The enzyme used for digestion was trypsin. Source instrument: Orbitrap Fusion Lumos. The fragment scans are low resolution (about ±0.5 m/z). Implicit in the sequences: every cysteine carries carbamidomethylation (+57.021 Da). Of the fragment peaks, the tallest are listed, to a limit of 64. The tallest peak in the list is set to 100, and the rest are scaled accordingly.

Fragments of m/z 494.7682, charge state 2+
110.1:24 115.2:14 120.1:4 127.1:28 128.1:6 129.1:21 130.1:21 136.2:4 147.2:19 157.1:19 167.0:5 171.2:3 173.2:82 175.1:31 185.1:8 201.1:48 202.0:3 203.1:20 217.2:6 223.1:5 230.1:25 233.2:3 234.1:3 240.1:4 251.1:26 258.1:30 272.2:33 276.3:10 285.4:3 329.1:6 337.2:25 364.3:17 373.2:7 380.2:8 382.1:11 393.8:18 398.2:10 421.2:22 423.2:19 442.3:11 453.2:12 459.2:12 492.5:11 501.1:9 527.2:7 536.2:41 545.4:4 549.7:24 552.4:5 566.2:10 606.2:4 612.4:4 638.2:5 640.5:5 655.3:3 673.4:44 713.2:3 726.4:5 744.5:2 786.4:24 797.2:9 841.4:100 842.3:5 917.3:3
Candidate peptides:
#1 AMLHLFEK: confident
Modifications: none
Elemental formula: C46H73N11O11S
Matched intensity: 37%
Backbone bonds with an ion: 7 of 7
Peak assignments: 110.1: imm H; 120.1: imm F; 129.1: y1-H2O; 147.2: y1; 175.1: a2; 185.1: b2-H2O; 203.1: b2; 258.1: y2-H2O; 276.3: y2; 337.2: y5^2; 393.8: y6^2; 423.2: y3; 453.2: b4; 459.2: y7^2; 536.2: y4; 566.2: b5; 655.3: y5-H2O; 673.4: y5; 786.4: y6